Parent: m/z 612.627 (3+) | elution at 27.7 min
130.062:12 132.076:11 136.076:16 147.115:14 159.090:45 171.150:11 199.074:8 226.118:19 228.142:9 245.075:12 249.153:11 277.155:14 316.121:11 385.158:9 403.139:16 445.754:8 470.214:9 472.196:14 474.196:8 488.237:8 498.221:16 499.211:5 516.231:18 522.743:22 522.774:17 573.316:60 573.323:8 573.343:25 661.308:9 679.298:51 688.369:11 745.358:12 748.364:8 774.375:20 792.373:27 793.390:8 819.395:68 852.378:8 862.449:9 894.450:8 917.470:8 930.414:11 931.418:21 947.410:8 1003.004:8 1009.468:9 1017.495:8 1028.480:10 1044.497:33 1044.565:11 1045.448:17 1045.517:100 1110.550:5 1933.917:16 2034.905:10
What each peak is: imm(Y) 136.076 | y1 147.115 | a2 249.153 | b2 277.155 | y9^2+ 522.743 | y5 573.323 | b6-18 661.308 | b6 679.298 | y6 688.369 | b7-18 774.375 | b7 792.373 | b7 iso1 793.390 | y7 819.395 | y8-17 930.414 | b9 1017.495 | y9 1044.497
Assignment: IYSAEDLPQMDPDTLK - good, 90%
Modified residues: none; Chemical formula: C80H126N18O29S; Theoretical neutral mass: 1834.8659 Da; Explained intensity: 35%; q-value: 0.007; Species: Opisthorchis viverrini; Measured neutral mass: 1834.859 Da; Order not shown by the fragments: I1-Y2, S3-D6, P8-Q9, P12-L15

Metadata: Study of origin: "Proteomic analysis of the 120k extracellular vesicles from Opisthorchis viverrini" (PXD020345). organism=Opisthorchis viverrini. Recorded for this sample: material: 120k extracellular vesicles from adult worm excretory/secretory products; medium: RPMI 1640 with 1% glucose; extract: intravesicular cargo proteins (sonication release); fraction: gel slice 1. Proteolysis was carried out with trypsin. Instrument = TripleTOF 6600.